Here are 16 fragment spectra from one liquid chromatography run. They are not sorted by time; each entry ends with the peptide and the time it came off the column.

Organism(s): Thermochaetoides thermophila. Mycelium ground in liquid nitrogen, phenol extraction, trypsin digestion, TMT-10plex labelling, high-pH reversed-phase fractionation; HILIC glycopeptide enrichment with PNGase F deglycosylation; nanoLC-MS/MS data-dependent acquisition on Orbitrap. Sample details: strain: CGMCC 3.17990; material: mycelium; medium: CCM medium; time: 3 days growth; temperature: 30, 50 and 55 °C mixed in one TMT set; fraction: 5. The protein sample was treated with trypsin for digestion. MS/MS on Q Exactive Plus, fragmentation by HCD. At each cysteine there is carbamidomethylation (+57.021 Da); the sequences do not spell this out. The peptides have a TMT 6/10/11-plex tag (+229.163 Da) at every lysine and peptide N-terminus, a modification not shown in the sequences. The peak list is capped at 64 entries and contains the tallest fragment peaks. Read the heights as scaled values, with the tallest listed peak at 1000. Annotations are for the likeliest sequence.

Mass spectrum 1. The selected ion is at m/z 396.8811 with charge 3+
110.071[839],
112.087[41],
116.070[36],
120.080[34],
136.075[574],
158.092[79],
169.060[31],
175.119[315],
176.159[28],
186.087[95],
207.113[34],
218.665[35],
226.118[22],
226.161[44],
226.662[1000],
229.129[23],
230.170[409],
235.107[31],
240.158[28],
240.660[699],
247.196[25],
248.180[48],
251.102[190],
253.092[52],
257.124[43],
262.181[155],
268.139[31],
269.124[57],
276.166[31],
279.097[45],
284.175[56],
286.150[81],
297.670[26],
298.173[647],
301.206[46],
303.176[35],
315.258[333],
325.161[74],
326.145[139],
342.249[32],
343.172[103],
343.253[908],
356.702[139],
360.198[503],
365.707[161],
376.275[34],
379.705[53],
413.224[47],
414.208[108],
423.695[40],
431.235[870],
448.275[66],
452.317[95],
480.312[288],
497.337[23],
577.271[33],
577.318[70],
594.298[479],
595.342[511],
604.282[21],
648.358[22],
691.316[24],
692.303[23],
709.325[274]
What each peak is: 175.119 (y1), 303.176 (y2), 360.198 (y3), 431.235 (y4), 594.298 (y5), 709.325 (y6), 423.695 (y7++), 343.253 (b1), 480.312 (b2), 240.660 (b2++), 595.342 (b3), 298.173 (b3++), 379.705 (b4++), 158.092 (y1-NH3), 286.150 (y2-NH3), 343.172 (y3-NH3), 413.224 (y4-H2O), 414.208 (y4-NH3), 577.271 (y5-NH3), 691.316 (y6-H2O), 692.303 (y6-NH3), 315.258 (a1), 452.317 (a2), 186.087 (int. GQ), 207.113 (int. YA-CO), 235.107 (int. YA), 251.102 (int. DY-CO), 253.092 (int. HD), 257.124 (int. AGQ), 279.097 (int. DY), 110.071 (imm H), 112.087 (imm R-NH3), 136.075 (imm Y), 230.170 (tag ion)
Sequence: LHDYAGQR
Probability correct: 99%
RT: 9.1 min

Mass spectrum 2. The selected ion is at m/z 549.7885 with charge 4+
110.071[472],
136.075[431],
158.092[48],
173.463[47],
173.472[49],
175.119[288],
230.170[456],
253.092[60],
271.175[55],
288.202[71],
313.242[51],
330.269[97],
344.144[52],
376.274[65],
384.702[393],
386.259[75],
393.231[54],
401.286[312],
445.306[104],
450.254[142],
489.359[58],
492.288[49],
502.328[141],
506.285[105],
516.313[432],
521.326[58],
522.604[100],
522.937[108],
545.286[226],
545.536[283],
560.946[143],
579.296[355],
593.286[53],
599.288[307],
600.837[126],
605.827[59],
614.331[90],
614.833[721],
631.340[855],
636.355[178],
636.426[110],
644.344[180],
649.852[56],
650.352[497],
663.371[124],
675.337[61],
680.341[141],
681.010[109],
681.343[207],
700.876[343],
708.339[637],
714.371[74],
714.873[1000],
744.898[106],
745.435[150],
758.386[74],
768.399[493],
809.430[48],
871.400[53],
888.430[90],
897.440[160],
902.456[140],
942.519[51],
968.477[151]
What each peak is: 175.119 (y1), 288.202 (y2), 401.286 (y3), 516.313 (y4), 631.340 (y5), 768.399 (y6), 384.702 (y6++), 897.440 (y7), 968.477 (y8), 663.371 (y9++), 744.898 (y10++), 809.430 (y11++), 902.456 (y13++), 393.231 (b1), 450.254 (b2), 579.296 (b3), 708.339 (b4), 871.400 (b5), 614.833 (b6++), 650.352 (b7++), 714.873 (b8++), 522.604 (b9+++), 560.946 (b10+++), 599.288 (b11+++), 158.092 (y1-NH3), 271.175 (y2-NH3), 605.827 (b6-H2O++), 680.341 (a4), 545.286 (prec-H2O++++), 545.536 (prec-NH3++++), 253.092 (int. HD), 344.144 (int. DDL), 521.326 (int. YK), 110.071 (imm H), 136.075 (imm Y), 230.170 (tag ion), 522.937 (b9+++ 13C)
Sequence: YGEEYKAEHDDLLR
Probability correct: 99%
RT: 16.3 min

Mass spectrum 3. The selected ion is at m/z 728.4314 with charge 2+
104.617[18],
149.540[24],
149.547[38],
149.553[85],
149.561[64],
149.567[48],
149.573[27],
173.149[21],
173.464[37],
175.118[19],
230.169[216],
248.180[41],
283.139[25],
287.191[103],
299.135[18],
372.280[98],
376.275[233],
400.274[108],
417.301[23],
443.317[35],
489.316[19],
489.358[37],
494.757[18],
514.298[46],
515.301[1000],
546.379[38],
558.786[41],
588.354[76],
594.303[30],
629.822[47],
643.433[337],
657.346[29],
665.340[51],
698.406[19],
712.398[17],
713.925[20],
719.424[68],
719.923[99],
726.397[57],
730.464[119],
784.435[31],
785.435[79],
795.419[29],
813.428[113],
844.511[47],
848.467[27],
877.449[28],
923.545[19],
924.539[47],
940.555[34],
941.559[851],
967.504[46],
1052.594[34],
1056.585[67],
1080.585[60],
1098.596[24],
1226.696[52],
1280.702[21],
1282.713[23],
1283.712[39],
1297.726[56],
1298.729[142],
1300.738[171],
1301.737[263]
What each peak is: 376.275 (y1), 489.358 (y2), 546.379 (y3), 643.433 (y4), 730.464 (y5), 844.511 (y6), 941.559 (y7), 1056.585 (y8), 287.191 (b1), 400.274 (b2), 515.301 (b3), 726.397 (b5), 813.428 (b6), 967.504 (b8), 1080.585 (b9), 923.545 (y7-H2O), 924.539 (y7-NH3), 795.419 (b6-H2O), 372.280 (a2), 698.406 (a5), 785.435 (a6), 1052.594 (a9), 719.424 (prec-H2O++), 719.923 (prec-NH3++), 299.135 (int. PNS), 230.169 (tag ion)
Sequence: GIDPNSPGIK
Probability correct: 99%
RT: 16.3 min

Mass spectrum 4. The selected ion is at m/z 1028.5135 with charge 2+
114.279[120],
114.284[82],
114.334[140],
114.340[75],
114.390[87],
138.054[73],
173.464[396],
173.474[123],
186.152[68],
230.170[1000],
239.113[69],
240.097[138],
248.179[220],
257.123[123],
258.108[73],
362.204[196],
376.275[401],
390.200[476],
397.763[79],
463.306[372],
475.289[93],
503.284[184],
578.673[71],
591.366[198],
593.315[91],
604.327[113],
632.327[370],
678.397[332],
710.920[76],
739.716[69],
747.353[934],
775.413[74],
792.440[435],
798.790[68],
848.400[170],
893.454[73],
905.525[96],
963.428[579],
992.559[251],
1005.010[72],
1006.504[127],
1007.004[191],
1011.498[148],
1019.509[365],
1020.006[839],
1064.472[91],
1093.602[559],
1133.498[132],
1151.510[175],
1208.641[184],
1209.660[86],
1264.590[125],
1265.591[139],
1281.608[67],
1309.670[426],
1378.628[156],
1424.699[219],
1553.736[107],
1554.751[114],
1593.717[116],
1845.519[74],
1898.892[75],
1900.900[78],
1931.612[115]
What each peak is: 376.275 (y1), 463.306 (y2), 591.366 (y3), 678.397 (y4), 792.440 (y5), 905.525 (y6), 992.559 (y7), 1093.602 (y8), 1208.641 (y9), 1309.670 (y10), 1424.699 (y11), 1553.736 (y12), 390.200 (b1), 503.284 (b2), 632.327 (b3), 747.353 (b4), 848.400 (b5), 963.428 (b6), 1064.472 (b7), 1151.510 (b8), 1264.590 (b9), 1378.628 (b10), 1593.717 (b12), 775.413 (y5-NH3), 1133.498 (b8-H2O), 362.204 (a1), 475.289 (a2), 604.327 (a3), 1019.509 (prec-H2O++), 1020.006 (prec-NH3++), 230.170 (tag ion), 1265.591 (b9 13C), 1554.751 (y12 13C)
Sequence: CLEDTDTSINSQSK
Probability correct: 99%
RT: 15.7 min

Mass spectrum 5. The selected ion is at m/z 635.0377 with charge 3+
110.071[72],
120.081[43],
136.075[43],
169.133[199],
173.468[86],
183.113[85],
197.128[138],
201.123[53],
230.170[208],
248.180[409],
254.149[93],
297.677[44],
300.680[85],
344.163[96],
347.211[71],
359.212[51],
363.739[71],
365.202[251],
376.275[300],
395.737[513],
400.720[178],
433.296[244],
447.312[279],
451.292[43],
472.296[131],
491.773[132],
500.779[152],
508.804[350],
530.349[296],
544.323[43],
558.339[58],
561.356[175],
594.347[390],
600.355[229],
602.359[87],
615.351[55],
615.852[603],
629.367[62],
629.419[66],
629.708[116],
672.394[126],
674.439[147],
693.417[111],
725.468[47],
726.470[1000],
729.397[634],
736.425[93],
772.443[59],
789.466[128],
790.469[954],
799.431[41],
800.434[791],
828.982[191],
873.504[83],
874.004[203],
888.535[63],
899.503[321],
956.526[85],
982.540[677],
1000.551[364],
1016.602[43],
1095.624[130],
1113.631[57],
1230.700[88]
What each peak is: 376.275 (y1), 447.312 (y2), 594.347 (y3), 297.677 (y3++), 693.417 (y4), 347.211 (y4++), 790.469 (y5), 395.737 (y5++), 359.212 (b1), 472.296 (b2), 600.355 (b3), 729.397 (b4), 800.434 (b5), 899.503 (b6), 1000.551 (b7), 1113.631 (b8), 530.349 (y3-CH4SO), 629.419 (y4-CH4SO), 726.470 (y5-CH4SO), 363.739 (y5-CH4SO++), 982.540 (b7-H2O), 1095.624 (b8-H2O), 772.443 (a5), 629.367 (prec-NH3+++), 169.133 (int. PV-CO), 183.113 (int. VT-H2O), 197.128 (int. PV), 201.123 (int. VT), 344.163 (int. PVM[Oxidation]), 230.170 (tag ion)
Sequence: EIQEAVTIPVM[Oxidation]AK
Probability correct: 99%
RT: 23.3 min

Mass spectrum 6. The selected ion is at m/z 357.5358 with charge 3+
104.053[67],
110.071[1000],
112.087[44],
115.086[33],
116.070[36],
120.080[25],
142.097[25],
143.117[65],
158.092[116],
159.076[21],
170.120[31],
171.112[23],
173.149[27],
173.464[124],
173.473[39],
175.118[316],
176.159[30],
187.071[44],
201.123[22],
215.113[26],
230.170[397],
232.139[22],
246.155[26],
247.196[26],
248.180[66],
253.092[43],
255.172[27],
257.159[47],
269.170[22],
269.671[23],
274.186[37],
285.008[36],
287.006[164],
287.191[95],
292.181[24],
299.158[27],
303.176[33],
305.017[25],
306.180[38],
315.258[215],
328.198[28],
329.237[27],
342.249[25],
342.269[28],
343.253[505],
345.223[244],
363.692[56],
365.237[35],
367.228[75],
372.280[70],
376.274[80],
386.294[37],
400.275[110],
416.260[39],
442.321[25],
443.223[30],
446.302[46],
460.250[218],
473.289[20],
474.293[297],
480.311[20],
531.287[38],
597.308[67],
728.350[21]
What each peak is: 175.118 (y1), 274.186 (y2), 345.223 (y3), 460.250 (y4), 597.308 (y5), 299.158 (y5++), 728.350 (y6), 343.253 (b1), 474.293 (b2), 306.180 (b3++), 363.692 (b4++), 158.092 (y1-NH3), 257.159 (y2-NH3), 328.198 (y3-NH3), 443.223 (y4-NH3), 315.258 (a1), 446.302 (a2), 143.117 (int. AV-CO), 159.076 (int. DA-CO), 171.112 (int. AV), 187.071 (int. DA), 253.092 (int. HD), 104.053 (imm M), 110.071 (imm H), 112.087 (imm R-NH3), 230.170 (tag ion)
Sequence: IMHDAVR
Probability correct: 99%
RT: 10.5 min

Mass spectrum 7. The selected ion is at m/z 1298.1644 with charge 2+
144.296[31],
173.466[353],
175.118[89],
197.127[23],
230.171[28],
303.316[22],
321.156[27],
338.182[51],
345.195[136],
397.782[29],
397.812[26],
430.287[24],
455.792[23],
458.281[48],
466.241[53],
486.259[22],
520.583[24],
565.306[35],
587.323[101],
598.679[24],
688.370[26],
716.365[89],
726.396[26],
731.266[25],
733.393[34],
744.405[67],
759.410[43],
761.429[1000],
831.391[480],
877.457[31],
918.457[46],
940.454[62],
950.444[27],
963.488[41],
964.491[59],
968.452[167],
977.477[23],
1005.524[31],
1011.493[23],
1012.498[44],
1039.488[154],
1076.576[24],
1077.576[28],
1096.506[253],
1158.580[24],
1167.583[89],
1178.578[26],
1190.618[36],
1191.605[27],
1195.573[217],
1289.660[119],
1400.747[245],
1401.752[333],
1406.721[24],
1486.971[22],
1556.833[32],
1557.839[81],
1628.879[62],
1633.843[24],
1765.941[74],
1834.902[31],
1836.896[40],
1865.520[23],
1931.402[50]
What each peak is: 175.118 (y1), 338.182 (y2), 466.241 (y3), 565.306 (y4), 761.429 (y6), 963.488 (y8), 1076.576 (y9), 1190.618 (y10), 1400.747 (y12), 1556.833 (y14), 345.195 (b1), 458.281 (b2), 587.323 (b3), 716.365 (b4), 831.391 (b5), 968.452 (b6), 1039.488 (b7), 1096.506 (b8), 1195.573 (b9), 1834.902 (b15), 321.156 (y2-NH3), 744.405 (y6-NH3), 950.444 (b6-H2O), 430.287 (a2), 688.370 (a4), 940.454 (a6), 1011.493 (a7), 1167.583 (a9), 1289.660 (prec-NH3++), 197.127 (int. VP), 230.171 (tag ion), 1077.576 (y9 13C), 1401.752 (y12 13C)
Sequence: DLEEDHAGVPLNISDPVVQYR
Probability correct: 99%
RT: 24.3 min

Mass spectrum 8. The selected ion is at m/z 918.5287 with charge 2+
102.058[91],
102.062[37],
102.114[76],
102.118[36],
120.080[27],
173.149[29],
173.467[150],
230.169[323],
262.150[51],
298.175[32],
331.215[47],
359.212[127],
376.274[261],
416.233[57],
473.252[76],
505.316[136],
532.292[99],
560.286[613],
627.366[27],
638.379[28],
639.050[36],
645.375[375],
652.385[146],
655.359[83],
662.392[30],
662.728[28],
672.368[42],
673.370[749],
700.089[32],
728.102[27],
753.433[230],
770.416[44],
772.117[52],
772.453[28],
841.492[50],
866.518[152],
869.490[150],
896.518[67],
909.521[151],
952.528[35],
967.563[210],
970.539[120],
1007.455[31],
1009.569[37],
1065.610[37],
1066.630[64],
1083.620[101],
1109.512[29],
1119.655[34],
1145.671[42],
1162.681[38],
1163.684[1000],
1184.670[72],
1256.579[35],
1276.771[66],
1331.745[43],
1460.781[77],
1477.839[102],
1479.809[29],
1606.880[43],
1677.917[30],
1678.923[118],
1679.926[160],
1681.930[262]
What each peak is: 376.274 (y1), 505.316 (y2), 652.385 (y3), 753.433 (y4), 866.518 (y5), 967.563 (y6), 1066.630 (y7), 1163.684 (y8), 1276.771 (y9), 1477.839 (y12), 359.212 (b1), 416.233 (b2), 473.252 (b3), 560.286 (b4), 673.370 (b5), 770.416 (b6), 869.490 (b7), 970.539 (b8), 1083.620 (b9), 1184.670 (b10), 1331.745 (b11), 1460.781 (b12), 1145.671 (y8-H2O), 655.359 (b5-H2O), 952.528 (b8-H2O), 1065.610 (b9-H2O), 331.215 (a1), 532.292 (a4), 645.375 (a5), 841.492 (a7), 909.521 (prec-H2O++), 298.175 (int. SIP), 120.080 (imm F), 230.169 (tag ion)
Sequence: EGGSIPVTLTFEK
Probability correct: 99%
RT: 27.4 min

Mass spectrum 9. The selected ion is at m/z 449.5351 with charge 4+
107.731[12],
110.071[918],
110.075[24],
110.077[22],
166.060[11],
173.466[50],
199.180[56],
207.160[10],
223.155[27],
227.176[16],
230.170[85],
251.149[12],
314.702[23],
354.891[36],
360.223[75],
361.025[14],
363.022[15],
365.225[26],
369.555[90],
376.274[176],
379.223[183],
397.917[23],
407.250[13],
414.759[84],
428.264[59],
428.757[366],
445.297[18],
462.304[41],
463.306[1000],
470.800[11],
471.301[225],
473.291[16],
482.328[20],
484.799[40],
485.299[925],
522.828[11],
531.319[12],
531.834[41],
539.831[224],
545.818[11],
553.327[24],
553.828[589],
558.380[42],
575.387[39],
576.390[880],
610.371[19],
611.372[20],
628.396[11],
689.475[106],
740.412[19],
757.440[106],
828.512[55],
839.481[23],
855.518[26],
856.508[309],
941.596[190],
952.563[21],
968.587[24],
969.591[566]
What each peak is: 376.274 (y1), 463.306 (y2), 576.390 (y3), 689.475 (y4), 628.396 (b3), 314.702 (b3++), 757.440 (b4), 379.223 (b4++), 856.508 (b5), 428.757 (b5++), 969.591 (b6), 485.299 (b6++), 553.828 (b7++), 369.555 (b7+++), 610.371 (b8++), 407.250 (b8+++), 445.297 (y2-H2O), 223.155 (y2-H2O++), 558.380 (y3-H2O), 482.328 (b2-NH3), 611.372 (b3-NH3), 740.412 (b4-NH3), 839.481 (b5-NH3), 952.563 (b6-NH3), 828.512 (a5), 941.596 (a6), 199.180 (int. IL-CO), 227.176 (int. IL), 251.149 (int. IH), 110.071 (imm H), 230.170 (tag ion)
Sequence: RLEEVIHILSK
Probability correct: 99%
RT: 26.7 min

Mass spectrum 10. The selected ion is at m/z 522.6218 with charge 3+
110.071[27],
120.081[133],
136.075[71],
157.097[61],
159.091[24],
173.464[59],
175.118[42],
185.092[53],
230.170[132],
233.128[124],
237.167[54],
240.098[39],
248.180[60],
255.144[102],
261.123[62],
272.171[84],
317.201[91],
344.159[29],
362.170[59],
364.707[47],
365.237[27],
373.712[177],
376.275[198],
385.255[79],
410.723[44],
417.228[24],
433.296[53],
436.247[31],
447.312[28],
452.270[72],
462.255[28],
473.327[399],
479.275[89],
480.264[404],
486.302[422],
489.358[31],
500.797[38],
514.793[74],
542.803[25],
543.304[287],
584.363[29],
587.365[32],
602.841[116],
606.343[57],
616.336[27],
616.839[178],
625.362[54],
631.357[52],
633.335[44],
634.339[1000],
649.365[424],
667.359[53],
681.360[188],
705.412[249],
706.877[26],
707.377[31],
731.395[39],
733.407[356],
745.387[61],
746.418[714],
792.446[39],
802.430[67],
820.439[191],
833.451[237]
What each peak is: 175.118 (y1), 272.171 (y2), 385.255 (y3), 486.302 (y4), 649.365 (y5), 746.418 (y6), 373.712 (y6++), 833.451 (y7), 417.228 (y7++), 317.201 (b1), 480.264 (b2), 634.339 (b4), 733.407 (b5), 820.439 (b6), 255.144 (y2-NH3), 631.357 (y5-H2O), 364.707 (y6-H2O++), 462.255 (b2-H2O), 802.430 (b6-H2O), 452.270 (a2), 606.343 (a4), 705.412 (a5), 792.446 (a6), 157.097 (int. GV), 185.092 (int. SP), 233.128 (int. YP-CO), 261.123 (int. YP), 344.159 (int. PYT-H2O), 362.170 (int. PYT), 136.075 (imm Y), 230.170 (tag ion)
Sequence: SYPGVSPYTLPR
Probability correct: 99%
RT: 21.8 min

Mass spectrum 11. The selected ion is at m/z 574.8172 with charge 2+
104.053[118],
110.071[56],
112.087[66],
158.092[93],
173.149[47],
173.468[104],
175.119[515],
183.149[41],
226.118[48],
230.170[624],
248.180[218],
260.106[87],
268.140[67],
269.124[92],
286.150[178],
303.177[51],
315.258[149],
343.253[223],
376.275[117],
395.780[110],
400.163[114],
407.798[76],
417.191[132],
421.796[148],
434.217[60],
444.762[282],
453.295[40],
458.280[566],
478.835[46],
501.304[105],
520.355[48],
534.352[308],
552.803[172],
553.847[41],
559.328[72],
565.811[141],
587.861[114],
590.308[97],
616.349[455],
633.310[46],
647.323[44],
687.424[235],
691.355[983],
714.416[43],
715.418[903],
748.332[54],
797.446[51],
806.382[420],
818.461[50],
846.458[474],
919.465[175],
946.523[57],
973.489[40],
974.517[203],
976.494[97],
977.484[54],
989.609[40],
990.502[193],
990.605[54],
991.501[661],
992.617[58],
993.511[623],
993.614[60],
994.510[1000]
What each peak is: 175.119 (y1), 303.177 (y2), 434.217 (y3), 590.308 (y5), 691.355 (y6), 806.382 (y7), 343.253 (b1), 458.280 (b2), 559.328 (b3), 616.349 (b4), 715.418 (b5), 846.458 (b6), 974.517 (b7), 158.092 (y1-NH3), 286.150 (y2-NH3), 417.191 (y3-NH3), 315.258 (a1), 687.424 (a5), 818.461 (a6), 946.523 (a7), 565.811 (prec-H2O++), 260.106 (int. MQ), 104.053 (imm M), 112.087 (imm R-NH3), 230.170 (tag ion)
Sequence: IDTGVMQR
Probability correct: 99%
RT: 15.3 min

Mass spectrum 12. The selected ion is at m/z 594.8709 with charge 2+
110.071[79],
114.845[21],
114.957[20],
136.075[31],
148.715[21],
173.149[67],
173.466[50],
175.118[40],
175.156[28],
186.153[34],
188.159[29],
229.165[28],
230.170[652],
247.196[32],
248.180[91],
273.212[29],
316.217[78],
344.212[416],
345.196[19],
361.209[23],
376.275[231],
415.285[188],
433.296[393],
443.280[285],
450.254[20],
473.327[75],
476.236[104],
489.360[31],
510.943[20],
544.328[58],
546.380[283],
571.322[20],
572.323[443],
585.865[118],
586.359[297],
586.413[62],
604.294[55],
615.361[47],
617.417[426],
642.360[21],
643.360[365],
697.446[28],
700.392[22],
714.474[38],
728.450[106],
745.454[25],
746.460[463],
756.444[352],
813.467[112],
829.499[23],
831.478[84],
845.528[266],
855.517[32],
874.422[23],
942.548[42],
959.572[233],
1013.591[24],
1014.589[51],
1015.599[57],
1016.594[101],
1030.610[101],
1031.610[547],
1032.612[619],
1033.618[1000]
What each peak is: 376.275 (y1), 433.296 (y2), 546.380 (y3), 617.417 (y4), 746.460 (y5), 845.528 (y6), 344.212 (b1), 443.280 (b2), 572.323 (b3), 643.360 (b4), 756.444 (b5), 813.467 (b6), 728.450 (y5-H2O), 316.217 (a1), 415.285 (a2), 544.328 (a3), 615.361 (a4), 585.865 (prec-H2O++), 586.359 (prec-NH3++), 230.170 (tag ion)
Sequence: NVEALGK
Probability correct: 99%
RT: 16.0 min

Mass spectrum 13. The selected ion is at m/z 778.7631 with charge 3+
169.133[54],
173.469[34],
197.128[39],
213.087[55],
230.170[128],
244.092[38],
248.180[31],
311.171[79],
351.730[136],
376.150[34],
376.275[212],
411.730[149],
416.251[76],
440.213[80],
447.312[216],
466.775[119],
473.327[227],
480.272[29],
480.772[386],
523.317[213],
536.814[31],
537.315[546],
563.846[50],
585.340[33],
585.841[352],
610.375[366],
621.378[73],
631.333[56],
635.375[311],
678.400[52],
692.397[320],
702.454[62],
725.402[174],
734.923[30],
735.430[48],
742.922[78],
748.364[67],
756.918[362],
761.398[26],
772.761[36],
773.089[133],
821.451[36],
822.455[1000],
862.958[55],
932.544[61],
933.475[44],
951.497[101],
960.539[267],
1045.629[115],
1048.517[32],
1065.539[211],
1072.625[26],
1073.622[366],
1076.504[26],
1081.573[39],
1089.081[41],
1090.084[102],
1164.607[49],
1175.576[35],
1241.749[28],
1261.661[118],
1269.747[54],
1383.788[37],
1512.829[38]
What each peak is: 376.275 (y1), 447.312 (y2), 610.375 (y3), 725.402 (y4), 822.455 (y5), 411.730 (y5++), 951.497 (y6), 1065.539 (y7), 1164.607 (y8), 1261.661 (y9), 631.333 (y9++), 702.454 (b2), 351.730 (b2++), 416.251 (b3++), 960.539 (b4), 480.772 (b4++), 1073.622 (b5), 537.315 (b5++), 585.841 (b6++), 1269.747 (b7), 635.375 (b7++), 1383.788 (b8), 692.397 (b8++), 1512.829 (b9), 756.918 (b9++), 862.958 (b11++), 1048.517 (y7-NH3), 932.544 (a4), 1045.629 (a5), 1241.749 (a7), 772.761 (prec-H2O+++), 773.089 (prec-NH3+++), 169.133 (int. PV-CO), 197.128 (int. PV), 213.087 (int. PD), 244.092 (int. NE), 311.171 (int. PVN), 376.150 (int. PDY), 440.213 (int. PVNE), 230.170 (tag ion)
Sequence: KDEELPVNEPDYAK
Probability correct: 99%
RT: 18.1 min

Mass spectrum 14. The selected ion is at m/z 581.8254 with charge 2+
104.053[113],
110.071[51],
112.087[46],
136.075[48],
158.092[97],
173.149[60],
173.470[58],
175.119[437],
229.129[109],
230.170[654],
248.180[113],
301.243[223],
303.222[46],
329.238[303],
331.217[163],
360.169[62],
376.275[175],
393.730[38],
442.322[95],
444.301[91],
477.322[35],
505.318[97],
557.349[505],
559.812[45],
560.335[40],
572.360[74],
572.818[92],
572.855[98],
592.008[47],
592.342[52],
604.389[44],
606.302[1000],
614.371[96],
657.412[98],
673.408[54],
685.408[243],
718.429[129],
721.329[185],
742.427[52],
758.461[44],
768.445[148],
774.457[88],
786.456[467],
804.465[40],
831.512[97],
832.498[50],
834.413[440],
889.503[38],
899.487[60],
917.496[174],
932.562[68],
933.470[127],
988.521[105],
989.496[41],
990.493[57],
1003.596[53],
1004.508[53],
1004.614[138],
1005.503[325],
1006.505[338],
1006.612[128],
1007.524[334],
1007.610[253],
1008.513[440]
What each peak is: 175.119 (y1), 606.302 (y6), 721.329 (y7), 834.413 (y8), 329.238 (b1), 442.322 (b2), 557.349 (b3), 614.371 (b4), 685.408 (b5), 786.456 (b6), 917.496 (b7), 158.092 (y1-NH3), 229.129 (y2-NH3), 360.169 (y3-NH3), 768.445 (b6-H2O), 899.487 (b7-H2O), 301.243 (a1), 657.412 (a5), 758.461 (a6), 889.503 (a7), 572.818 (prec-H2O++), 104.053 (imm M), 112.087 (imm R-NH3), 230.170 (tag ion)
Sequence: VIDGATMAR
Probability correct: 99%
RT: 15.4 min

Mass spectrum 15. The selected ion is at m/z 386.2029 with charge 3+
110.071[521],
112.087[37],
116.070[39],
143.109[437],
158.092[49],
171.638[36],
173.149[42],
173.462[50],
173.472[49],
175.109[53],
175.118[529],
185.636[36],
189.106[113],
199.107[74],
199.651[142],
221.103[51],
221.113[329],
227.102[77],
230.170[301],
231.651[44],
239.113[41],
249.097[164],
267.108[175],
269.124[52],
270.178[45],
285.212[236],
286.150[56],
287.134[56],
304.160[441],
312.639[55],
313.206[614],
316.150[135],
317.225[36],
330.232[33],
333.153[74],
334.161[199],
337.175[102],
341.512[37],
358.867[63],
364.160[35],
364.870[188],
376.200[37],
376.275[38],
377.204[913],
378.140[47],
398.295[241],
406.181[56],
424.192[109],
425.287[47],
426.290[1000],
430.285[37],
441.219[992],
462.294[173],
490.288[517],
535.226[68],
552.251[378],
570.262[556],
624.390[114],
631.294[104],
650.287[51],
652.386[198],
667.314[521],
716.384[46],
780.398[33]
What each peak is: 175.118 (y1), 304.160 (y2), 441.219 (y3), 221.113 (y3++), 570.262 (y4), 667.314 (y5), 334.161 (y5++), 780.398 (y6), 377.204 (b1), 490.288 (b2), 716.384 (b4), 158.092 (y1-NH3), 286.150 (y2-H2O), 287.134 (y2-NH3), 424.192 (y3-NH3), 552.251 (y4-H2O), 650.287 (y5-NH3), 426.290 (b2-CH4SO), 652.386 (b4-CH4SO), 462.294 (a2), 364.870 (prec-CH4SO+++), 199.107 (int. PE-CO), 227.102 (int. PE), 239.113 (int. EH-CO), 249.097 (int. EH-H2O), 267.108 (int. EH), 364.160 (int. PEH), 110.071 (imm H), 112.087 (imm R-NH3), 230.170 (tag ion)
Sequence: M[Oxidation]LPEHER
Probability correct: 99%
RT: 7.7 min

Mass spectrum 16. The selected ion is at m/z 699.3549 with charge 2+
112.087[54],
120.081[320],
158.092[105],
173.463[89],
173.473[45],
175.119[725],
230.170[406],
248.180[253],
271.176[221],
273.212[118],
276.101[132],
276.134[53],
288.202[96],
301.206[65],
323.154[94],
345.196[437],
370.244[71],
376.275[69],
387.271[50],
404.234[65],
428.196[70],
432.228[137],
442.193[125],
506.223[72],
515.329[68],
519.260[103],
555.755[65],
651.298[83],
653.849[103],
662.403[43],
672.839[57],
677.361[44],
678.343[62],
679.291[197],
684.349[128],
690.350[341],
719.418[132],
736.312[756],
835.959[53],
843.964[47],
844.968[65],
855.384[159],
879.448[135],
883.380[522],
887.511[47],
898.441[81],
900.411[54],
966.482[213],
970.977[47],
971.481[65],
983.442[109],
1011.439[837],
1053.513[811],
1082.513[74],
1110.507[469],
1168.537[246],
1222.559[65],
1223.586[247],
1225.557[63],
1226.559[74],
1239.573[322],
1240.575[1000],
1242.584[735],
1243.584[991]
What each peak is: 175.119 (y1), 288.202 (y2), 387.271 (y3), 515.329 (y4), 662.403 (y5), 719.418 (y6), 879.448 (y7), 966.482 (y8), 1053.513 (y9), 345.196 (b1), 432.228 (b2), 519.260 (b3), 679.291 (b4), 736.312 (b5), 883.380 (b6), 1011.439 (b7), 1110.507 (b8), 1223.586 (b9), 158.092 (y1-NH3), 271.176 (y2-NH3), 370.244 (y3-NH3), 404.234 (a2), 651.298 (a4), 855.384 (a6), 983.442 (a7), 1082.513 (a8), 690.350 (prec-H2O++), 276.134 (int. FQ), 112.087 (imm R-NH3), 120.081 (imm F), 230.170 (tag ion)
Sequence: DSSCGFQVLR
Probability correct: 99%
RT: 19.1 min